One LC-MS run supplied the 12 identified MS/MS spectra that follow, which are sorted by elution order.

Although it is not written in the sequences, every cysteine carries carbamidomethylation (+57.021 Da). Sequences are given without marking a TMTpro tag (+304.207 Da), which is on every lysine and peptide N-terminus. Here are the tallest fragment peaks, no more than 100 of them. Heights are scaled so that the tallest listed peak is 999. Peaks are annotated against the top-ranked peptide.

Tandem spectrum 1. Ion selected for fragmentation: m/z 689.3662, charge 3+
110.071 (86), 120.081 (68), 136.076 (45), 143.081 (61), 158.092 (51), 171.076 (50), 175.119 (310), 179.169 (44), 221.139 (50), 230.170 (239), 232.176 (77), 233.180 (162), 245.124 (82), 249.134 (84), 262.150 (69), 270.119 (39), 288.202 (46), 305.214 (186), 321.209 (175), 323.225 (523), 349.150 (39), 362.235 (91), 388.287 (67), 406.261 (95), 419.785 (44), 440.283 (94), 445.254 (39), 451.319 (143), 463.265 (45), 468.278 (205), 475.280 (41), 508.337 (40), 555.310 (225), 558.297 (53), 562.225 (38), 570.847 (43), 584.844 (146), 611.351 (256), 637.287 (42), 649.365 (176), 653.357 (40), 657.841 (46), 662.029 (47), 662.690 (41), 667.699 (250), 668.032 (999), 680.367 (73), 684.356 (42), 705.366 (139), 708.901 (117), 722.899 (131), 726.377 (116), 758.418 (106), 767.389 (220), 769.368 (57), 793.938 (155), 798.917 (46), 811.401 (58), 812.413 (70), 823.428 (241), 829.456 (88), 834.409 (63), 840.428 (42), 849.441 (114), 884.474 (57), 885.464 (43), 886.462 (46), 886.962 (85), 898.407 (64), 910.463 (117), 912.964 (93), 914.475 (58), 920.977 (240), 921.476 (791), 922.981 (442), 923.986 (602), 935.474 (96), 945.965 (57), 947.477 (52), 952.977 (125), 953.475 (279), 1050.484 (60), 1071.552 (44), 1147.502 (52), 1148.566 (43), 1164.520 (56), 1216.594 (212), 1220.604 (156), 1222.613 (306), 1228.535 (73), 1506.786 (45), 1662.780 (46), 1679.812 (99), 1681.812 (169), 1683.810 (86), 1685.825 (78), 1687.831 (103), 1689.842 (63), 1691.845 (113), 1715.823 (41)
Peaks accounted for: parent-CH4SO+++ = 668.032 | y1 = 175.119 | tag ion = 305.214 | b6++ = 649.365 | b9++ = 793.938 | b5++ = 584.844 | y7-CH4SO = 705.366 | b7++ = 722.899 | b8++ = 758.418 | b1 = 406.261 | b10++ = 829.456 | y2-NH3 = 245.124 | y11 = 1228.535 | y2 = 262.150 | imm(F) = 120.081 | y8 = 898.407 | y8-CH4SO = 834.409 | y10-CH4SO = 1050.484 | y7 = 769.368 | y11-CH4SO = 1164.520 | y6-CH4SO = 558.297 | y1-NH3 = 158.092 | b2++ = 419.785
Proposed peptide: TKNSEEFAAAM(+15.99)SR (probable, 90%)

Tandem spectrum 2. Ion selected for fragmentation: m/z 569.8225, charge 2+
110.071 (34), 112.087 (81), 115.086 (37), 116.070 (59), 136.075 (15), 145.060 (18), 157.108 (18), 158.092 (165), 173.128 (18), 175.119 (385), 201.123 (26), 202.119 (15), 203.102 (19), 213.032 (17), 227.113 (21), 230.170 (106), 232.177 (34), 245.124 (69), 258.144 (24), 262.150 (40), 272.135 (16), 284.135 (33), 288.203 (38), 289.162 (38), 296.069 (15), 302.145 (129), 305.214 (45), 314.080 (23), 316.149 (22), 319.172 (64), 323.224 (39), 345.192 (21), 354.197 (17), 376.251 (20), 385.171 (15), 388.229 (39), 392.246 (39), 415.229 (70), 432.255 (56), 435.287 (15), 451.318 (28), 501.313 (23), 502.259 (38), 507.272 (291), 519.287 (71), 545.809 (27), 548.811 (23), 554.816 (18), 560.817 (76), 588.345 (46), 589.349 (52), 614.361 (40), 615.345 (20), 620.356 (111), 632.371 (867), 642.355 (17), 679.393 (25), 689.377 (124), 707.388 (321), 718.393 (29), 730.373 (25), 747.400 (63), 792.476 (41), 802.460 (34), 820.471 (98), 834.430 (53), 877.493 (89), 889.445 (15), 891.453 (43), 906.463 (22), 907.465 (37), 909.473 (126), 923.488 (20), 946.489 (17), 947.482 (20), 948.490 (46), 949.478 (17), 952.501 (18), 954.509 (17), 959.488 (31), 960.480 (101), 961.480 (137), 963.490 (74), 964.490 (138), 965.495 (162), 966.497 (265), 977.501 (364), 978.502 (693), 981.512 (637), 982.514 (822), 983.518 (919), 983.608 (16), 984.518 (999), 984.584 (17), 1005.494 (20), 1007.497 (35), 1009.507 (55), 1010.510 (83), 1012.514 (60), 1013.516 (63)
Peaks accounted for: y6 = 632.371 | y1 = 175.119 | b4 = 707.388 | b2 = 507.272 | y1-NH3 = 158.092 | y3-NH3 = 302.145 | b4-H2O = 689.377 | b3 = 620.356 | b5 = 820.471 | b6 = 877.493 | imm(R-NH3) = 112.087 | parent-H2O++ = 560.817 | y5 = 519.287 | y4-NH3 = 415.229 | y2-NH3 = 245.124 | y3 = 319.172 | y7 = 747.400 | y4 = 432.255 | tag ion = 305.214 | a5 = 792.476 | y2 = 262.150 | y6-H2O = 614.361 | b1 = 392.246 | y5-NH3 = 502.259 | b5-H2O = 802.460 | a4 = 679.393 | y7-NH3 = 730.373 | internal SLG = 258.144 | internal DLS = 316.149 | y6-NH3 = 615.345 | y1-H2O = 157.108
Proposed peptide: SDLSLGSR (secure, 99%)

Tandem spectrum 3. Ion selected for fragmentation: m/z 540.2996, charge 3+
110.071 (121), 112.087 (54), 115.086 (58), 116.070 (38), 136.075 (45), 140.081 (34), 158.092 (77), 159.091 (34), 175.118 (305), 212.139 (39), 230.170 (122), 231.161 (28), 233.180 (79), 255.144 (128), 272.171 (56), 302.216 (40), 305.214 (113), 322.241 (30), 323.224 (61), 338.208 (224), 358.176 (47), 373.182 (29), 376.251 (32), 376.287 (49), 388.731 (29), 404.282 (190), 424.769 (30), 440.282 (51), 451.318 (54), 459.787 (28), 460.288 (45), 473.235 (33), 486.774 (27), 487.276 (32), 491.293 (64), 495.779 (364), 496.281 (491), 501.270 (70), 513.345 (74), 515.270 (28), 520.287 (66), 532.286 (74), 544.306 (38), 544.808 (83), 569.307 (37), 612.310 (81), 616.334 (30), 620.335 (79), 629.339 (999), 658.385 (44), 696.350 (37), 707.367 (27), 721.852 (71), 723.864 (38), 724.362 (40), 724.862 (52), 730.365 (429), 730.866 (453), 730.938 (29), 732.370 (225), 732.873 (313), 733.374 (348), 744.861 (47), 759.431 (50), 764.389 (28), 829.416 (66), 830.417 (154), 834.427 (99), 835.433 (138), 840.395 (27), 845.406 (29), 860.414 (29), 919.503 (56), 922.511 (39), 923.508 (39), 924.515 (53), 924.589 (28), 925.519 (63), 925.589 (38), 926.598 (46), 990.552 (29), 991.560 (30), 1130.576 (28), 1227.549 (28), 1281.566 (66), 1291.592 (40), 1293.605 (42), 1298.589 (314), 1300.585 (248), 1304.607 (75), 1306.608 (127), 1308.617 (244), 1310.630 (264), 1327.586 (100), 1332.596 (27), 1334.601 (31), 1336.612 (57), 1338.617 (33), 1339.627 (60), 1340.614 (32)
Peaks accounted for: y5 = 629.339 | b6++ = 495.779 | y1 = 175.118 | b3++ = 338.208 | y2-NH3 = 255.144 | tag ion = 305.214 | y5-NH3 = 612.310 | y1-NH3 = 158.092 | y4 = 532.286 | y2 = 272.171 | imm(R-NH3) = 112.087 | b4-NH3 = 759.431 | internal PPY = 358.176 | imm(Y) = 136.075 | b3-NH3 = 658.385 | b7++ = 544.306 | b6-H2O++ 13C = 487.276 | b6 13C = 991.560 | b4++ = 388.731 | b6 = 990.552 | b1++ = 231.161 | b6-H2O++ = 486.774
Proposed peptide: RVDTVDPPYPR (secure, 99%)

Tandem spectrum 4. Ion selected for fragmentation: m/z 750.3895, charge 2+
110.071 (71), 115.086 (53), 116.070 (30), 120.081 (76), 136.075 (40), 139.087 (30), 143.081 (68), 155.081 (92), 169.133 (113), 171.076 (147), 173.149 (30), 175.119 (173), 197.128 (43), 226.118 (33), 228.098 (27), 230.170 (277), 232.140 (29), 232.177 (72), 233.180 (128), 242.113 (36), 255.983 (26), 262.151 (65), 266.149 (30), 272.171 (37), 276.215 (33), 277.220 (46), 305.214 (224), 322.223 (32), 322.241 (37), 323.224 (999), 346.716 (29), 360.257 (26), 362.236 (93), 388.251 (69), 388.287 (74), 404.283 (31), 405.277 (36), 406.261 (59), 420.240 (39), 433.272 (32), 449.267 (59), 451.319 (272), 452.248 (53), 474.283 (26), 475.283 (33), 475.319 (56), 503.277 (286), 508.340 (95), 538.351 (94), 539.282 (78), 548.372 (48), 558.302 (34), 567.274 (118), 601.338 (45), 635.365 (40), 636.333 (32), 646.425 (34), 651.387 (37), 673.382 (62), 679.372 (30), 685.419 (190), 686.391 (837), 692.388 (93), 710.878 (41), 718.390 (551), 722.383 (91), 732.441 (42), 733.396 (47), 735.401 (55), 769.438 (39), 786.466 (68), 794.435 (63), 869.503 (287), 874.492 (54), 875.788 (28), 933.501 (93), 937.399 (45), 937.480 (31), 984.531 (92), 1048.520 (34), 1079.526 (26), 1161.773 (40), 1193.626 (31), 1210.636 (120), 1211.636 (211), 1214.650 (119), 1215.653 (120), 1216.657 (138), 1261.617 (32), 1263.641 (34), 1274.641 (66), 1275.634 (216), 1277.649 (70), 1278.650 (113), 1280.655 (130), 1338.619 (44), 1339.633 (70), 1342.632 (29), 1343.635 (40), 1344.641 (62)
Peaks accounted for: parent-CH4SO++ = 718.390 | y5-CH4SO = 869.503 | b2-CH4SO = 503.277 | y1 = 451.319 | tag ion = 305.214 | y3 = 685.419 | b2 = 567.274 | y2 = 538.351 | y5 = 933.501 | y6-CH4SO = 984.531 | a2 = 539.282 | imm(F) = 120.081 | y4 = 786.466 | b1 = 452.248 | y4-NH3 = 769.438 | y6 = 1048.520
Proposed peptide: M(+15.99)DM(+15.99)TFSK (probable, 90%)

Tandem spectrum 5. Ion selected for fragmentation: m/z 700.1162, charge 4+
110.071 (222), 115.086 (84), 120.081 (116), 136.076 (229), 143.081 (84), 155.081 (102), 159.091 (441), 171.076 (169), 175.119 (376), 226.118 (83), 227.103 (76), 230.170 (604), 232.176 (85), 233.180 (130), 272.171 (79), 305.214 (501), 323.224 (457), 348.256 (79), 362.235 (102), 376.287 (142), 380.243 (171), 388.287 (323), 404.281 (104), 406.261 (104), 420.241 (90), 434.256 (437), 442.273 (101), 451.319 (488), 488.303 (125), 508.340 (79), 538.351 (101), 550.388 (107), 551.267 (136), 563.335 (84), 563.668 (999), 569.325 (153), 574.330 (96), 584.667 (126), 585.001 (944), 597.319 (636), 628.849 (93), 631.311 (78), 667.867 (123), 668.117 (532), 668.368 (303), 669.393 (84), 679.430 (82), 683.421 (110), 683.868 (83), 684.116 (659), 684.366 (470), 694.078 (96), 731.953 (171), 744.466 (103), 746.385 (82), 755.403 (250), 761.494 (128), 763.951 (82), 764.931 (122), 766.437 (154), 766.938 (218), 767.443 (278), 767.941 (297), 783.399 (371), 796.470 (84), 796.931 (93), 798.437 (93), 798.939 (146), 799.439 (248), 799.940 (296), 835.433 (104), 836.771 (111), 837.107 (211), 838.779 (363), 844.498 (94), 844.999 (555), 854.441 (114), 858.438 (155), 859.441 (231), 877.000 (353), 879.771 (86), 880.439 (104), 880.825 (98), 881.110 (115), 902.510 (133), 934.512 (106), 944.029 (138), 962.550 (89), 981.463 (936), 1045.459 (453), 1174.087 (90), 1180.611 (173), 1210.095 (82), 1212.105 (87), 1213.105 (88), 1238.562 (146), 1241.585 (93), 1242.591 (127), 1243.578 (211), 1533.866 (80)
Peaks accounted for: y10+++ = 585.001 | b5-CH4SO = 981.463 | parent-CH4SO++++ = 684.116 | b2 = 597.319 | y10-CH4SO++ = 844.999 | tag ion = 305.214 | y1 = 451.319 | parent-CH4SO++++ 13C = 684.366 | b5 = 1045.459 | imm(W) = 159.091 | b1 = 434.256 | b3 = 783.399 | y10++ = 877.000 | a3 = 755.403 | imm(Y) = 136.076 | y8-CH4SO++ = 731.953 | a2 = 569.325 | y11-CH4SO++ = 902.510 | y4 = 761.494 | y11++ = 934.512 | a1 = 406.261 | y4-NH3 = 744.466 | y8++ = 763.951
Proposed peptide: EYWM(+15.99)DPEGEM(+15.99)KPGRK (secure, 99%)

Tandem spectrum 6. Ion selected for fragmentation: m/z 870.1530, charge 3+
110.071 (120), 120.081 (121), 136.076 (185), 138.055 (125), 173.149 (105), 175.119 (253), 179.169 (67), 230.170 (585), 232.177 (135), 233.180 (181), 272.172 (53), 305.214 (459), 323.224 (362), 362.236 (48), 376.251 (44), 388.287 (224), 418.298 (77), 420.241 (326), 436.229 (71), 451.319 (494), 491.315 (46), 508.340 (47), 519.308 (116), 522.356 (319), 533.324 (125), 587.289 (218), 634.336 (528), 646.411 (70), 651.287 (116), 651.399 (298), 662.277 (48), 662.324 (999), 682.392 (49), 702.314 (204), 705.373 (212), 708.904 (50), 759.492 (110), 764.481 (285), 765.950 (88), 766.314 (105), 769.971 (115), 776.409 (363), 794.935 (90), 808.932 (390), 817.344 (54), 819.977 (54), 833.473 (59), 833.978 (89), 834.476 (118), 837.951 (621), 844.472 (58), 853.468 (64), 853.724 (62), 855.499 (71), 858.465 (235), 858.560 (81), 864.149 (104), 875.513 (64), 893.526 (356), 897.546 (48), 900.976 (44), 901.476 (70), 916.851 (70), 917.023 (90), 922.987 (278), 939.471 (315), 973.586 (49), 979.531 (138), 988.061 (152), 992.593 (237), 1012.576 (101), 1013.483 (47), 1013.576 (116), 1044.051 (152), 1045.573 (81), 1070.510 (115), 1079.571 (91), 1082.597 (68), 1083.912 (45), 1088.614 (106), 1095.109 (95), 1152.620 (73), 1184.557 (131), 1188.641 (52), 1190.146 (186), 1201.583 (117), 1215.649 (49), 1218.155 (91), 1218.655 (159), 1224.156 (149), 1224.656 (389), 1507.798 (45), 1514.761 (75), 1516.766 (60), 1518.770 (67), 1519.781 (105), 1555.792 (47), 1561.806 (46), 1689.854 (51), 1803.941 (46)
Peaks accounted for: b3 = 634.336 | y1 = 451.319 | tag ion = 305.214 | b9++ = 808.932 | b5 = 776.409 | y5 = 893.526 | b1 = 420.241 | y2 = 522.356 | b6 = 939.471 | y3 = 651.399 | y4 = 764.481 | b11++ = 922.987 | y6 = 992.593 | b10++ = 858.465 | b4 = 705.373 | imm(Y) = 136.076 | y12++ = 988.061 | b13++ = 1044.051 | b12++ = 979.531 | b8 = 1184.557 | b2 = 519.308 | y8++ = 769.971 | b7 = 1070.510 | parent-H2O+++ = 864.149 | y14++ = 1095.109 | b14++ = 1079.571 | y10++ = 917.023 | y13++ = 1045.573 | y5-H2O = 875.513 | a2 = 491.315
Proposed peptide: DVDAAYMNKVELEAK (secure, 99%)

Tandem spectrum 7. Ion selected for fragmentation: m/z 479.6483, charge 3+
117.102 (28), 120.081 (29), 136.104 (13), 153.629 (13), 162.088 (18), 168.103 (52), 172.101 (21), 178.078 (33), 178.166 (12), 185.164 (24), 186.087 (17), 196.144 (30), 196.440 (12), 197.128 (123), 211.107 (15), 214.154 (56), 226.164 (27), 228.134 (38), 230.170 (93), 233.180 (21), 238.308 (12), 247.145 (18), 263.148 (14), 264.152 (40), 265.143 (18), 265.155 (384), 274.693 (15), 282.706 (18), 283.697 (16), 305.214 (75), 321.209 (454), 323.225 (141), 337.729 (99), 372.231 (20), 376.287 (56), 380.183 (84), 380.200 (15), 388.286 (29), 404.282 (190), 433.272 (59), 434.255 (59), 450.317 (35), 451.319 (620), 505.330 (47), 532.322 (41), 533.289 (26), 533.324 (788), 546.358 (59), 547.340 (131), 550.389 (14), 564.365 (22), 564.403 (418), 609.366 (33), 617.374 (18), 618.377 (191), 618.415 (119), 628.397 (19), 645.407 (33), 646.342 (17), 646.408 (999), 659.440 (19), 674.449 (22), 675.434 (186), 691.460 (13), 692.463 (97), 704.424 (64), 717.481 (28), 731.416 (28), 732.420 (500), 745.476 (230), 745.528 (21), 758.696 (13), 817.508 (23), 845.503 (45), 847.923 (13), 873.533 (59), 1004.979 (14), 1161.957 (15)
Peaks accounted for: b3 = 646.408 | b2 = 533.324 | y1 = 451.319 | y2 = 564.403 | b4 = 745.476 | b1 = 404.282 | y3-NH3 = 675.434 | a3 = 618.415 | y3 = 692.463 | tag ion = 305.214 | b5 = 873.533 | a1 = 376.287 | a2 = 505.330 | internal VQ = 228.134 | a4 = 717.481 | y1++ = 226.164 | y3-H2O = 674.449 | b3-H2O = 628.397 | y2++ = 282.706
Proposed peptide: VELVQLK (probable, 95%)

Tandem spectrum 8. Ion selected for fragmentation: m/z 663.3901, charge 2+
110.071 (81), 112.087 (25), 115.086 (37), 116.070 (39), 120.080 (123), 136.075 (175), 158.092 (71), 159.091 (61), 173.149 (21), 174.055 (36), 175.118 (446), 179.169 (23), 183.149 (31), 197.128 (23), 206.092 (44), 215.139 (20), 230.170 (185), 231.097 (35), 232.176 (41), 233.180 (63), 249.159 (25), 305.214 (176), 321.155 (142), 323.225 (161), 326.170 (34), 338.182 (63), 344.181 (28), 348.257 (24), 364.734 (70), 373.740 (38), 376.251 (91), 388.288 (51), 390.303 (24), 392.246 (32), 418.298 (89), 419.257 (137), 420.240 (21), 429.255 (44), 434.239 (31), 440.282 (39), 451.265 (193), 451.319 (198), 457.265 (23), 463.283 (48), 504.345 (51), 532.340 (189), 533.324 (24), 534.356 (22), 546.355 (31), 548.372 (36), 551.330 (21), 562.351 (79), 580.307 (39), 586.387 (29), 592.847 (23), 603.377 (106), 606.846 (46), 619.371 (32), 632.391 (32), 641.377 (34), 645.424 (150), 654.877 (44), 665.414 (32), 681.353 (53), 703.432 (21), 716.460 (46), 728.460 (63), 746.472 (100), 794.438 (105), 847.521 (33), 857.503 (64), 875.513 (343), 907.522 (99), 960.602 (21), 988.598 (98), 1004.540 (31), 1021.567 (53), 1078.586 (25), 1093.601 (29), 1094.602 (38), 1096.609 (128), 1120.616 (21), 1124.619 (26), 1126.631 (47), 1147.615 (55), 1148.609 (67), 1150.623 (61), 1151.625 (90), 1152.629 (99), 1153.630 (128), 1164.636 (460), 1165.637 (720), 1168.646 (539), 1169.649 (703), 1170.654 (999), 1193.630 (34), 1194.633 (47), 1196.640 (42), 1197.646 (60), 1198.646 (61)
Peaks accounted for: y1 = 175.118 | b5 = 875.513 | y3 = 451.265 | b2 = 532.340 | tag ion = 305.214 | imm(Y) = 136.075 | b3 = 645.424 | y2-NH3 = 321.155 | b1 = 419.257 | y6 = 794.438 | b4 = 746.472 | y7 = 907.522 | b6 = 988.598 | y1-NH3 = 158.092 | b5-H2O = 857.503 | y2 = 338.182 | b4-H2O = 728.460 | y5 = 681.353 | a2 = 504.345 | parent-NH3++ = 654.877 | y4 = 580.307 | internal LTE-H2O = 326.170 | a5 = 847.521 | y3-NH3 = 434.239 | internal LTE = 344.181 | imm(R-NH3) = 112.087 | internal ILTE = 457.265 | a6 = 960.602
Proposed peptide: NILTEIYR (secure, 99%)

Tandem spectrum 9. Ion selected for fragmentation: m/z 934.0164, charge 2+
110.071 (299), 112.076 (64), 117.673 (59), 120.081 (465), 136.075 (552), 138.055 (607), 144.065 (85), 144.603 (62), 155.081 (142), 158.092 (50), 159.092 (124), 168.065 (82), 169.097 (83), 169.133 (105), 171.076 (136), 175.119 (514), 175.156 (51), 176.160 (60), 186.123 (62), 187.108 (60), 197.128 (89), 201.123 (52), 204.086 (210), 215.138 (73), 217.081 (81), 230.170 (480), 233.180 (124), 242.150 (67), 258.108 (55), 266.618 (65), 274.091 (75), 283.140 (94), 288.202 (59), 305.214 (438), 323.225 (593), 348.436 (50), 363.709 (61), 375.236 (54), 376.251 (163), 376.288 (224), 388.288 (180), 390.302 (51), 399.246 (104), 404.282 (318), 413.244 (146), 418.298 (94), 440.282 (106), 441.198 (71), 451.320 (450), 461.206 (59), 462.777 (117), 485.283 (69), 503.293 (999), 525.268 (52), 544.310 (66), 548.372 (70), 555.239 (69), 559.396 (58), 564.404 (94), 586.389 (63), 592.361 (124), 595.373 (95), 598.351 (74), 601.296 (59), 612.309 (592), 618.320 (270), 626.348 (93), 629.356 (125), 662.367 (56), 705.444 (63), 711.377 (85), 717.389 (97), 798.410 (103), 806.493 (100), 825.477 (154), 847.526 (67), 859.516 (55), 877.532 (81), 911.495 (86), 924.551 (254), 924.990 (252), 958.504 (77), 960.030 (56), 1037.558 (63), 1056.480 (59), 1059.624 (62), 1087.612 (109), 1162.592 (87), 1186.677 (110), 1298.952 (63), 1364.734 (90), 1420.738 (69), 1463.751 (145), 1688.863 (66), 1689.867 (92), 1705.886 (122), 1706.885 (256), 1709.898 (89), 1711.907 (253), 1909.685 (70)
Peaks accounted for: y4 = 503.293 | y1 = 175.119 | tag ion = 305.214 | b1 = 404.282 | y5 = 618.320 | a1 = 376.288 | y13 = 1463.751 | b3 = 592.361 | b5 = 806.493 | y6 = 717.389 | b10 = 1364.734 | y10 = 1162.592 | b6 = 877.532 | y4-H2O = 485.283 | b7 = 1037.558 | b4 = 705.444 | y5-NH3 = 601.296 | y2 = 288.202 | b6-H2O = 859.516 | y3 = 375.236 | y1-NH3 = 158.092
Proposed peptide: VTSLTACLVDQSLR (secure, 99%)

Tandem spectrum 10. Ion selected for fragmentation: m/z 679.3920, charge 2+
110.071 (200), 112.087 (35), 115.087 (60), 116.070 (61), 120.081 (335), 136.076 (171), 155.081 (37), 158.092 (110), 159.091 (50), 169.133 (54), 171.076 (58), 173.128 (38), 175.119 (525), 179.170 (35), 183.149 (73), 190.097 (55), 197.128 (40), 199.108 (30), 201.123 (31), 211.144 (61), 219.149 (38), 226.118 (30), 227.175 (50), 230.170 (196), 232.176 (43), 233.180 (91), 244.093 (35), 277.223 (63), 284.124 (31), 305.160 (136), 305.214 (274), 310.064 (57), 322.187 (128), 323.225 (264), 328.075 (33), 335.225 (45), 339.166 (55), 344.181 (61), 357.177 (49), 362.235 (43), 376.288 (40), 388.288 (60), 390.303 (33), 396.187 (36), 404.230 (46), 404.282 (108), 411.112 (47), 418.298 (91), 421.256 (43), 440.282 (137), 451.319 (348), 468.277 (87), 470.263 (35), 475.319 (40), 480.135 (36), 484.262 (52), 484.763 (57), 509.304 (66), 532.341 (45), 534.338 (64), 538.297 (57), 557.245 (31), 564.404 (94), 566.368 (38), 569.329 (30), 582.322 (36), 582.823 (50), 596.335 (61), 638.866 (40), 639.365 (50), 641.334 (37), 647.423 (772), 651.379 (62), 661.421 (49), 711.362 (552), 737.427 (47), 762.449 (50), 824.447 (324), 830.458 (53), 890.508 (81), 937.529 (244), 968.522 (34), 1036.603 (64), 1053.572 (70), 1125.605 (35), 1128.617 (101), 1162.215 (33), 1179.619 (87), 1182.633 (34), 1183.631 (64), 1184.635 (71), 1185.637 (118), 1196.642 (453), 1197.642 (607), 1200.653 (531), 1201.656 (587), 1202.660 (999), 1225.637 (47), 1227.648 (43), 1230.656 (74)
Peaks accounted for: y5 = 647.423 | b3 = 711.362 | y1 = 175.119 | imm(F) = 120.081 | b4 = 824.447 | tag ion = 305.214 | b5 = 937.529 | imm(Y) = 136.076 | a1 = 440.282 | y2-NH3 = 305.160 | y2 = 322.187 | y1-NH3 = 158.092 | b1 = 468.277 | y7 = 890.508 | b6 = 1036.603 | y4 = 534.338 | b2 = 596.335 | y6 = 762.449 | internal QDI = 357.177 | y3-NH3 = 404.230 | y3 = 421.256 | imm(R-NH3) = 112.087 | internal QDIL = 470.263
Proposed peptide: YQDILVFR (secure, 99%)

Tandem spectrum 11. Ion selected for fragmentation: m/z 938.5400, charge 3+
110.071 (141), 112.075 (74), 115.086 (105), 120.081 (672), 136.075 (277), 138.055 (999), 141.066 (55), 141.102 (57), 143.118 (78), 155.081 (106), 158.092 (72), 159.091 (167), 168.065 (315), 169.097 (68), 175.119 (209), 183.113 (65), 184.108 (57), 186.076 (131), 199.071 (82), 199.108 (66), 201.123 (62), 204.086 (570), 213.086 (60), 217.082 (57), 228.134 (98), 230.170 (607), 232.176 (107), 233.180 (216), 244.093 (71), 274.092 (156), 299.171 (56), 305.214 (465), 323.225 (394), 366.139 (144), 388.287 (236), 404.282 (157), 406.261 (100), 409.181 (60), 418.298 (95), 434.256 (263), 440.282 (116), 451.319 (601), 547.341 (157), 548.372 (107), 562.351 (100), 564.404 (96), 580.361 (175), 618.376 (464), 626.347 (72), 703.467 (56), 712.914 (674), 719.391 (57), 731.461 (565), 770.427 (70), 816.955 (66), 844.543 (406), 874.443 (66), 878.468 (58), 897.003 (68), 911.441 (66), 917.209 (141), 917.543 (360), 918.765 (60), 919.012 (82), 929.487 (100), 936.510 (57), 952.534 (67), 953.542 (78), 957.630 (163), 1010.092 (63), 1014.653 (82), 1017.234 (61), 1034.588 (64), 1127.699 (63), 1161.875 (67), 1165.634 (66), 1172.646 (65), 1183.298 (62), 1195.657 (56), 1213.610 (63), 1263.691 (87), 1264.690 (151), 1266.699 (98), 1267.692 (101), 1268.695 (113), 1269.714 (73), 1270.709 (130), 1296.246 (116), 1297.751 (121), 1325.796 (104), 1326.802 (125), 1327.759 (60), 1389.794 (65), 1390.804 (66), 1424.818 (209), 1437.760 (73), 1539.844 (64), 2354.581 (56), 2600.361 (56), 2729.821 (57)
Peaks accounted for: y7++ = 712.914 | y1 = 451.319 | b4 = 731.461 | tag ion = 305.214 | b3 = 618.376 | b5 = 844.543 | parent-CH4SO+++ 13C = 917.543 | b1 = 434.256 | y7 = 1424.818 | y2 = 580.361 | b6 = 957.630 | b2 = 547.341 | parent-CH4SO+++ = 917.209 | b10-CH4SO 13C = 1326.802 | b10-CH4SO = 1325.796 | a1 = 406.261 | y2-H2O = 562.351 | b7 = 1014.653 | y8++ = 770.427 | b10 13C = 1390.804 | b10 = 1389.794 | y8 = 1539.844 | y4 = 1127.699 | y6 = 1327.759 | a4 = 703.467
Proposed peptide: ELAILLGM(+15.99)LDPAEKDEK (secure, 99%)

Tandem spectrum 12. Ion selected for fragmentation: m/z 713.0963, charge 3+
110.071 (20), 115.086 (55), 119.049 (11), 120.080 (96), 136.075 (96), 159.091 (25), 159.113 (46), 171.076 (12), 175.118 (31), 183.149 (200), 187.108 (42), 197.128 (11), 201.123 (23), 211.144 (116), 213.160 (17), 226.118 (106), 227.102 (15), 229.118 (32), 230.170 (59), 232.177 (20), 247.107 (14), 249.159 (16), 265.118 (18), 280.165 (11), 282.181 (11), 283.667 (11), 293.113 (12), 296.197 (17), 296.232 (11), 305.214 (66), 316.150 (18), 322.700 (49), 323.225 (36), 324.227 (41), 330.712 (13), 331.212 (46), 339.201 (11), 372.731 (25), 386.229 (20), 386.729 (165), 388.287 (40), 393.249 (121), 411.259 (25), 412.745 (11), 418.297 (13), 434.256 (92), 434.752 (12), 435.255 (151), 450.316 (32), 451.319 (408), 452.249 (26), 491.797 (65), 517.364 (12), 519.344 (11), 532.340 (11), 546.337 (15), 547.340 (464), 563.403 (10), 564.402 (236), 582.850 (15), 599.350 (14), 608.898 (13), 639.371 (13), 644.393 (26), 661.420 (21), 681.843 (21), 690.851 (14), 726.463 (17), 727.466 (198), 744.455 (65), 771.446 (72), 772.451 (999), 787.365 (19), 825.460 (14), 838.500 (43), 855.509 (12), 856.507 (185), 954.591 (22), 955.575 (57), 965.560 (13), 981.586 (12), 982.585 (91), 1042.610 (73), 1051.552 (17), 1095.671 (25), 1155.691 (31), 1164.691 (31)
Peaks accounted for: b4 = 772.451 | b2 = 547.340 | y1 = 451.319 | y2 = 564.402 | internal LP-CO = 183.149 | y3 = 727.466 | y4 = 856.507 | internal LP = 211.144 | internal PQ = 226.118 | imm(Y) = 136.075 | b1 = 434.256 | b6 = 982.585 | y6 = 1042.610 | tag ion = 305.214 | a4 = 744.455 | y5 = 955.575 | internal SV-CO = 159.113 | y4-H2O = 838.500 | internal SV = 187.108 | internal PLL = 324.227 | internal VE = 229.118 | y7 = 1155.691 | b8-H2O = 1164.691 | b3 = 644.393 | internal PLLS = 411.259 | b7 = 1095.671 | internal LS = 201.123 | a6 = 954.591 | internal EY-CO = 265.118 | internal SVE = 316.150 | internal PLLSVE = 639.371 | b6-NH3 = 965.560 | internal EY = 293.113 | internal LPQ = 339.201 | a2 = 519.344
Proposed peptide: ELPQPLLSVEYLK (secure, 99%)

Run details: The analysed material came from Homo sapiens. For digestion, trypsin was used. The mass spectrometer used was Orbitrap Exploris 480, with HCD as the fragmentation method.